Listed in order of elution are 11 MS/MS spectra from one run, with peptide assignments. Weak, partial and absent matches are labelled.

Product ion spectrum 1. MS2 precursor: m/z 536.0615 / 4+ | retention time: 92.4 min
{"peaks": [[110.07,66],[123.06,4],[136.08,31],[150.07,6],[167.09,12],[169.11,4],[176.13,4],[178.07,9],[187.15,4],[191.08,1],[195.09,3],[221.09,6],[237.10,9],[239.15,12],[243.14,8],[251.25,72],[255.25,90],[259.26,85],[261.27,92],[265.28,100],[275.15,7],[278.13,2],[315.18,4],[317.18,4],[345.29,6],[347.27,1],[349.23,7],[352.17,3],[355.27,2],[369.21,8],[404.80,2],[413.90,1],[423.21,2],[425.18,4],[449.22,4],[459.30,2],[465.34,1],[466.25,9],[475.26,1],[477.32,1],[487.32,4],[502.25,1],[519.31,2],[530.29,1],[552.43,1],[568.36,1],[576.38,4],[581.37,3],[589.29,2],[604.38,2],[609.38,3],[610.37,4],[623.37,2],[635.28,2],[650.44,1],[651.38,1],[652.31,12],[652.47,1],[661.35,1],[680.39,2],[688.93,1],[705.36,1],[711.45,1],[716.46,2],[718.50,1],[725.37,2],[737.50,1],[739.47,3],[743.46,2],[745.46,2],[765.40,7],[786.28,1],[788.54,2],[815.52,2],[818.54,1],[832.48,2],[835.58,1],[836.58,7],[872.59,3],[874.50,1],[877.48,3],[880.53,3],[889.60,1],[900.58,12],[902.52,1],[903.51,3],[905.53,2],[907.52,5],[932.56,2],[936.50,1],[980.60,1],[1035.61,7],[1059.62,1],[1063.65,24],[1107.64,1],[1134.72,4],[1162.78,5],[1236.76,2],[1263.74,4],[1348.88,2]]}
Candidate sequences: {"[TMTpro]-K[TMTpro]YYVTIIDAPGHR": "50%", "something else": "50%"}
Precursor neutral mass: 2140.217 Da
Marked peaks: 466.25 -> y4, 652.31 -> y6, 765.40 -> y7, 737.50 -> b1, 900.58 -> b2, 1063.65 -> b3, 1263.74 -> b5, 688.93 -> b6(2+), 745.46 -> b7(2+), 352.17 -> y3-17, 449.22 -> y4-17, 635.28 -> y6-17, 623.37 -> b5-18(2+), 872.59 -> a2, 110.07 -> Imm-H, 136.08 -> Imm-Y

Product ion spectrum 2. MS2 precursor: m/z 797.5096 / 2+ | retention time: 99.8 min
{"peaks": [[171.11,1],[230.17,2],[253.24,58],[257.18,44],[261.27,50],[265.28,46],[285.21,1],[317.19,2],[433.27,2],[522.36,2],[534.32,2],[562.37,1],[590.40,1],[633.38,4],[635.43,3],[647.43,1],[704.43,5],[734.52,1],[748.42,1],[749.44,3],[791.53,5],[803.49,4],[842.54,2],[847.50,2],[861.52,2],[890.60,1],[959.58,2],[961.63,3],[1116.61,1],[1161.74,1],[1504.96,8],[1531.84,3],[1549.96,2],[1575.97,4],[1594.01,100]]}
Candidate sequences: {"[TMTpro]-QTVAVGVIK[TMTpro]A": "90%"}
Matched intensity: 39% | Precursor neutral mass: 1593.005 Da
Marked peaks: 522.36 -> y2, 635.43 -> y3, 734.52 -> y4, 791.53 -> y5, 890.60 -> y6, 961.63 -> y7, 1161.74 -> y9, 433.27 -> b1, 534.32 -> b2, 633.38 -> b3, 704.43 -> b4, 803.49 -> b5, 959.58 -> b7, 1504.96 -> b9, 1594.01 -> parent

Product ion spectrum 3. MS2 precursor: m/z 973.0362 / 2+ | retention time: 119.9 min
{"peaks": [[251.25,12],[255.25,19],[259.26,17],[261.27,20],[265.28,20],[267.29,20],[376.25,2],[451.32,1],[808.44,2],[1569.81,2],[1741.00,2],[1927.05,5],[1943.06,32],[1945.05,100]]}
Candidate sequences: {"[TMTpro]-APMFVMGVNQDK[TMTpro]": "80%", "something else": "20%"}
Precursor neutral mass: 1944.058 Da
Marked peaks: 451.32 -> y1, 808.44 -> y4, 1569.81 -> y11, 376.25 -> b1, 1945.05 -> parent

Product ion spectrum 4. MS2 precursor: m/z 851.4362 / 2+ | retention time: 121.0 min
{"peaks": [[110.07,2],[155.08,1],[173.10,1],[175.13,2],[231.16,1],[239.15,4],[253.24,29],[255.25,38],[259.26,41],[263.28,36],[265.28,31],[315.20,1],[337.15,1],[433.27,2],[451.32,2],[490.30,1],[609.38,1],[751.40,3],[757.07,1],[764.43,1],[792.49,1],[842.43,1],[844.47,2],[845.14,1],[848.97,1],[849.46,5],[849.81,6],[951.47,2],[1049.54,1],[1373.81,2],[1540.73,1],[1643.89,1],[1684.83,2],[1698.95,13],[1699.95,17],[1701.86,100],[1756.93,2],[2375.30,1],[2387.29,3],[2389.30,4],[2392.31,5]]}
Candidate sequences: {"[TMTpro]-QGFNPFSSGGPFR": "45%", "something else": "55%"}
Precursor neutral mass: 1700.858 Da
Marked peaks: 951.47 -> y9, 433.27 -> b1, 490.30 -> b2, 751.40 -> b4, 609.38 -> a3, 842.43 -> parent-18(2+), 1701.86 -> parent

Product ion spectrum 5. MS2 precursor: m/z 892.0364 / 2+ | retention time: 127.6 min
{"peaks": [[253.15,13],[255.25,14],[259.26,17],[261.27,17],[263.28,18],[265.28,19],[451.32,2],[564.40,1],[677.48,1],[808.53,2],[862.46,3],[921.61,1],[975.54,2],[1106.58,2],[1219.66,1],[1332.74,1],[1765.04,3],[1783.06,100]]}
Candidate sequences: {"[TMTpro]-TLNNDIMLIK[TMTpro]": "90%"}
Matched intensity: 53% | From protein: Serine protease 1 (PRSS1, P00760) | Species: Bos taurus | Precursor neutral mass: 1782.058 Da
Marked peaks: 451.32 -> y1, 564.40 -> y2, 677.48 -> y3, 808.53 -> y4, 921.61 -> y5, 862.46 -> b5, 975.54 -> b6, 1106.58 -> b7, 1219.66 -> b8, 1332.74 -> b9, 1783.06 -> parent

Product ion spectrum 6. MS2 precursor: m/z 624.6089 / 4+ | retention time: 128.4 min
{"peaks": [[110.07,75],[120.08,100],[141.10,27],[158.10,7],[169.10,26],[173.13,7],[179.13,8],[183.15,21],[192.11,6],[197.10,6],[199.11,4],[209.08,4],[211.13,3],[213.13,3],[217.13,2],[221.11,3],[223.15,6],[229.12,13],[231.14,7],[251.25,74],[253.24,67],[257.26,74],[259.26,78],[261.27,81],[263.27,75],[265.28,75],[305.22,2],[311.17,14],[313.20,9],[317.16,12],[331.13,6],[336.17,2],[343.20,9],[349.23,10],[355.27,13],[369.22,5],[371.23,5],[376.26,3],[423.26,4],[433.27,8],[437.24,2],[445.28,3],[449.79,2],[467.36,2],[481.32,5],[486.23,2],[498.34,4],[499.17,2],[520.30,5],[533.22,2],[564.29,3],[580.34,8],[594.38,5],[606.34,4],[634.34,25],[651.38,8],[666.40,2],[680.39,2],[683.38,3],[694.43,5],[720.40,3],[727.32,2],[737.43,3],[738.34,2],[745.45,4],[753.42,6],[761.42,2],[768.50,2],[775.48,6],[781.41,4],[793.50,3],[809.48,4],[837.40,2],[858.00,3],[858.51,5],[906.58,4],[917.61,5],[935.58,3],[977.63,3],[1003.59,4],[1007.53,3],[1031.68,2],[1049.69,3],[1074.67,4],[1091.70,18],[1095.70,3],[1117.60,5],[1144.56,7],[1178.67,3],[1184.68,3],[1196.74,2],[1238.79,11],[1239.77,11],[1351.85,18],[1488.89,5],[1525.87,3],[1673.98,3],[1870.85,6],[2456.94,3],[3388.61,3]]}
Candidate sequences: {"[TMTpro]-AGSNFPEHIFPALVGRPIIR": "99%"}
Matched intensity: 27% | Precursor neutral mass: 2494.406 Da
Marked peaks: 498.34 -> y4, 1091.70 -> y10, 1238.79 -> y11, 1351.85 -> y12, 1488.89 -> y13, 809.48 -> y14(2+), 858.00 -> y15(2+), 376.26 -> b1, 433.27 -> b2, 520.30 -> b3, 634.34 -> b4, 781.41 -> b5, 1007.53 -> b7, 1144.56 -> b8, 481.32 -> y4-17, 694.43 -> y6-17, 793.50 -> y7-17, 906.58 -> y8-17, 977.63 -> y9-17, 1074.67 -> y10-17, 753.42 -> a5, 313.20 -> VGR internal, 110.07 -> Imm-H, 120.08 -> Imm-F

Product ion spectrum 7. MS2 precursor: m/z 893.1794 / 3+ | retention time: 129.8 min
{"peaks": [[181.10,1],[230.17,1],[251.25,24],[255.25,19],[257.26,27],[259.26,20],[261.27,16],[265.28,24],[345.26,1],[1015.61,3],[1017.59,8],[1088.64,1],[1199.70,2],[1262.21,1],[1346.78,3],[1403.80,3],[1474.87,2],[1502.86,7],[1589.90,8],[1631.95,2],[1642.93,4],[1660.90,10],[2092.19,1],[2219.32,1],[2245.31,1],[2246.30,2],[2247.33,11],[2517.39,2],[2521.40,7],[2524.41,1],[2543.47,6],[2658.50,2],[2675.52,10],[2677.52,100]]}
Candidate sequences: {"[TMTpro]-FK[TMTpro]MPSFGVSAPGK[TMTpro]PTVD": "90%"}
Matched intensity: 46% | From protein: Protein AHNAK2 isoform X2 (Ahnak2, A0A9J7FZR3) | Species: Cricetulus griseus | Precursor neutral mass: 2676.516 Da
Marked peaks: 1017.59 -> y7, 1088.64 -> y8, 1015.61 -> b3, 1199.70 -> b5, 1346.78 -> b6, 1403.80 -> b7, 1502.86 -> b8, 1589.90 -> b9, 2247.33 -> b13, 1642.93 -> b10-18, 1474.87 -> a8, 2219.32 -> a13, 2677.52 -> parent

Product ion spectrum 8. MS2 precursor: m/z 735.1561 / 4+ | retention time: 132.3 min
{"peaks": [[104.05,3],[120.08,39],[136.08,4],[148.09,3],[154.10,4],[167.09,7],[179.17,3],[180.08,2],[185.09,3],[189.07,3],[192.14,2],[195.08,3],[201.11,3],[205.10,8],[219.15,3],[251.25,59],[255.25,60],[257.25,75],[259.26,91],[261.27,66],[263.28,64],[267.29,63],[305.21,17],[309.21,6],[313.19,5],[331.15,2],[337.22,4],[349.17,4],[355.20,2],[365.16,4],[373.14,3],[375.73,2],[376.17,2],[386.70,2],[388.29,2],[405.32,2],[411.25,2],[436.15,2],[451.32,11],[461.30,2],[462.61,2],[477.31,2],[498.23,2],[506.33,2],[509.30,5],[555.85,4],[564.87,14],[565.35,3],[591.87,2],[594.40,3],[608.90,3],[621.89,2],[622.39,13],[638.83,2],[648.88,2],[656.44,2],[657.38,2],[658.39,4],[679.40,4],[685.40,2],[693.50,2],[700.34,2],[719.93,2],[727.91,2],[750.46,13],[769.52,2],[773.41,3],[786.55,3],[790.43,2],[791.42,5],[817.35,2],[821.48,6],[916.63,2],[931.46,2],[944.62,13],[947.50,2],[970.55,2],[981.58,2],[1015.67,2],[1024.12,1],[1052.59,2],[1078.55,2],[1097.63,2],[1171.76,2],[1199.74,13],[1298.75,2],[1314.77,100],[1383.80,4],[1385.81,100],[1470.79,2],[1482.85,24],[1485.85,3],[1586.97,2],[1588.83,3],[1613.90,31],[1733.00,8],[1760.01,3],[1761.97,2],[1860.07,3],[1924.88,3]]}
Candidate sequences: {"[TMTpro]-RVIISAPSADAPMFVMGVN[Ammonia-loss]QDK[TMTpro]": "25%", "[TMTpro]-RVIISAPSADAPMFVMGVNQ[Ammonia-loss]DK[TMTpro]": "15%", "something else": "60%"}
The fragments leave the site open.
Precursor neutral mass: 2936.595 Da
Marked peaks (best match): 451.32 -> y1, 791.42 -> y4, 947.50 -> y6, 1078.55 -> y7, 786.55 -> b4, 944.62 -> b6, 1199.74 -> b9, 1314.77 -> b10, 1385.81 -> b11, 1482.85 -> b12, 1613.90 -> b13, 773.41 -> y4-18, 656.44 -> b3-17, 769.52 -> b4-17, 555.85 -> b8-18(2+), 591.87 -> b9-17(2+), 648.88 -> b10-18(2+), 104.05 -> Imm-M, 120.08 -> Imm-F, 305.21 -> whole tag

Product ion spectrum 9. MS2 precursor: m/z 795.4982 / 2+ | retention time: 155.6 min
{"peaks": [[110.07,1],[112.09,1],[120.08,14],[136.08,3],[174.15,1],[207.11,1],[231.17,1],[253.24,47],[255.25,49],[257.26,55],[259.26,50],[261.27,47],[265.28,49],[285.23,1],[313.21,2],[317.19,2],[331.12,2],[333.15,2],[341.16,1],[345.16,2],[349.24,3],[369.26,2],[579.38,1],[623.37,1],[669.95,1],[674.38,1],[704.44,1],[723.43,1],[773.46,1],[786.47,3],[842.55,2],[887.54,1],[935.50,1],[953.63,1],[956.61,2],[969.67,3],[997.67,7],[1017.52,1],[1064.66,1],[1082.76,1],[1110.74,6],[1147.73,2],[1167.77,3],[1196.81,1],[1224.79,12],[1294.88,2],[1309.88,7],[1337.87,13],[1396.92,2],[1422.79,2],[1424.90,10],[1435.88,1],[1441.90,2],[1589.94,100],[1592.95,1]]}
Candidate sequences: {"[TMTpro]-K[TMTpro]LFIGGLSF": "75%", "something else": "25%"}
Precursor neutral mass: 1588.982 Da
Marked peaks: 997.67 -> b3, 1110.74 -> b4, 1167.77 -> b5, 1224.79 -> b6, 1337.87 -> b7, 1424.90 -> b8, 704.44 -> b8-17(2+), 969.67 -> a3, 1309.88 -> a7, 1396.92 -> a8, 120.08 -> Imm-F

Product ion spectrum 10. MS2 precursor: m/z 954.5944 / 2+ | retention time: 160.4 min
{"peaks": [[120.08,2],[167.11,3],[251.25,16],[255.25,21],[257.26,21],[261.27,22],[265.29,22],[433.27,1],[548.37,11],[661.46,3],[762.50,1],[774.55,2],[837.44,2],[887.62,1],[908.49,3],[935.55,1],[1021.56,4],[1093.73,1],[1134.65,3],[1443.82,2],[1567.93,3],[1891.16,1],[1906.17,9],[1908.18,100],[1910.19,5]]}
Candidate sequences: {"[TMTpro]-QAFADALLIIPK[TMTpro]": "90%"}
Matched intensity: 50% | Precursor neutral mass: 1907.174 Da
Marked peaks: 548.37 -> y2, 661.46 -> y3, 887.62 -> y5, 433.27 -> b1, 837.44 -> b5, 908.49 -> b6, 1021.56 -> b7, 1134.65 -> b8, 1908.18 -> parent, 120.08 -> Imm-F

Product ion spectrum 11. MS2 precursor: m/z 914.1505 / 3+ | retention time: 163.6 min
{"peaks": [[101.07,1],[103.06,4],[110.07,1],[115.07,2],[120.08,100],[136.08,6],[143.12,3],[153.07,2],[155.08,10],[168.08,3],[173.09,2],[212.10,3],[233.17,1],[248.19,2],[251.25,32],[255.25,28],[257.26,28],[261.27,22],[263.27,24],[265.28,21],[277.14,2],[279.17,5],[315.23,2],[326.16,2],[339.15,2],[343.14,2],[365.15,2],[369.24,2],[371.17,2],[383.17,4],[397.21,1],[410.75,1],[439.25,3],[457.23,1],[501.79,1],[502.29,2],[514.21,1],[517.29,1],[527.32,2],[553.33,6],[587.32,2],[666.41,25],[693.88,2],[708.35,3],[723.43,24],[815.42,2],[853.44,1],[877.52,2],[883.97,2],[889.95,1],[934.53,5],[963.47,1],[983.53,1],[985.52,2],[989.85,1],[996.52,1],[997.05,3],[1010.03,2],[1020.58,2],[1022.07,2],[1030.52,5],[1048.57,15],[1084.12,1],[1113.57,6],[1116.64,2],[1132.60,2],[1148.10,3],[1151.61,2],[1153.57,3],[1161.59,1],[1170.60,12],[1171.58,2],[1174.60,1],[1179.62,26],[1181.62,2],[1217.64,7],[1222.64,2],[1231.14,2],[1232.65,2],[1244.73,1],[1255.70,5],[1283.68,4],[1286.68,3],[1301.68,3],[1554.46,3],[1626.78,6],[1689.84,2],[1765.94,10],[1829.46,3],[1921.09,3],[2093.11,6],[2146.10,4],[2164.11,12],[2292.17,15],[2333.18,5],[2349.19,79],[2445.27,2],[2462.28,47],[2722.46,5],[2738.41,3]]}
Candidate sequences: {"[TMTpro]-TFIGPGGNMPGYLRPETAQGIFL": "99%"}
Matched intensity: 54% | From protein: Glycine--tRNA ligase (Gars1, A0A9J7JZ26) | Species: Cricetulus griseus | Precursor neutral mass: 2739.430 Da
Marked peaks: 279.17 -> y2, 553.33 -> b2, 666.41 -> b3, 723.43 -> b4, 877.52 -> b6, 934.53 -> b7, 1048.57 -> b8, 1179.62 -> b9, 1765.94 -> b14, 996.52 -> b16(2+), 2164.11 -> b18, 2292.17 -> b19, 2349.19 -> b20, 2462.28 -> b21, 1161.59 -> b9-18, 2146.10 -> b18-18, 2445.27 -> b21-17, 1222.64 -> b21-18(2+), 1020.58 -> a8, 155.08 -> GP internal, 343.14 -> NMP internal, 101.07 -> Imm-Q, 120.08 -> Imm-F, 136.08 -> Imm-Y

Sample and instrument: Organism(s): Cricetulus griseus. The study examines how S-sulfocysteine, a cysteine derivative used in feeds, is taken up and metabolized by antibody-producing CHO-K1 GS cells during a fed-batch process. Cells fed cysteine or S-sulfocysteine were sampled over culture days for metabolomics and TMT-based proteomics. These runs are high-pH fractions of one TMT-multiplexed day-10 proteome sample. Recorded for this sample: run type: fraction series; strain: CHO-K1 GS; material: cells; extract: tryptic peptides, high pH reversed-phase fraction; fraction: fraction 4. Protein digestion was performed with trypsin. Instrument | timsTOF Pro.